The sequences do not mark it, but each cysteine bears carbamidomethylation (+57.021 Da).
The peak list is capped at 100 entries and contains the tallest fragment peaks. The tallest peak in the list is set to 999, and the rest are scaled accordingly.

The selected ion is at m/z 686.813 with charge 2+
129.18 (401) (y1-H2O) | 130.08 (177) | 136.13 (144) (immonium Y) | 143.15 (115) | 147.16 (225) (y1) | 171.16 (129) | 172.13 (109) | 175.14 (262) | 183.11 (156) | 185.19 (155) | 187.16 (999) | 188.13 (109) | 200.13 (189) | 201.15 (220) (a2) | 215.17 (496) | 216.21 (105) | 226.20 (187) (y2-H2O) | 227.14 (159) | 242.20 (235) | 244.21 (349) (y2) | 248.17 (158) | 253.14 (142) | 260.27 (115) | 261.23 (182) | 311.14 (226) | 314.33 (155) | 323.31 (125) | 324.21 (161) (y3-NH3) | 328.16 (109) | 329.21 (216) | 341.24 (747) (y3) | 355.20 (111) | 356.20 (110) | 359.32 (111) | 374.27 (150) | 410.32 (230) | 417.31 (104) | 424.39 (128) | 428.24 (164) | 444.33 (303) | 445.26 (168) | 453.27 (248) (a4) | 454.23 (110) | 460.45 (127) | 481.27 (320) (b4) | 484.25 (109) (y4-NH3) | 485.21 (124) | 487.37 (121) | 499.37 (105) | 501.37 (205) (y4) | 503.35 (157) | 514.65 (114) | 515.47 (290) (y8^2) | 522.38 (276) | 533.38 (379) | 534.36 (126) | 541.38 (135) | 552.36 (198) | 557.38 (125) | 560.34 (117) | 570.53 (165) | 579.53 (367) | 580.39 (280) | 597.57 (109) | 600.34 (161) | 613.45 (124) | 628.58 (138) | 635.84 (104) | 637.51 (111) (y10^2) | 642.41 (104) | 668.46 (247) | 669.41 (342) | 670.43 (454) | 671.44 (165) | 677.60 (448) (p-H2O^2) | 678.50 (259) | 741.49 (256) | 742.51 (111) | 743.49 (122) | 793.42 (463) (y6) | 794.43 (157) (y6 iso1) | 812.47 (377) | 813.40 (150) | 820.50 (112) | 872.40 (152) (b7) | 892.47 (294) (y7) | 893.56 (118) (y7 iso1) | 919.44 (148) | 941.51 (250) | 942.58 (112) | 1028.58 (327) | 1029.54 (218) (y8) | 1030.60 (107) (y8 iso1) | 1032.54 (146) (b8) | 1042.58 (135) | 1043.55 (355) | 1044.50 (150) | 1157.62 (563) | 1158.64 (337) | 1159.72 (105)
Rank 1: VEDHVYECPPK 0.90; else VDEHVYECPPK 0.10
Mods: only the fixed ones; Monoisotopic mass: 1371.6129 Da; Bond coverage: 8 of 10; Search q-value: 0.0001

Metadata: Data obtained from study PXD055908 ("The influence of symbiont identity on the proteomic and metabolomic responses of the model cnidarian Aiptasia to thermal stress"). The sample is from Exaiptasia diaphana. Conditions of this sample: material: host tissue fraction (symbionts removed). Proteolysis was carried out with trypsin. Fragmentation by HCD; spectra measured on Orbitrap Fusion Lumos. Low-resolution MS/MS; allow 0.5 m/z on fragment masses.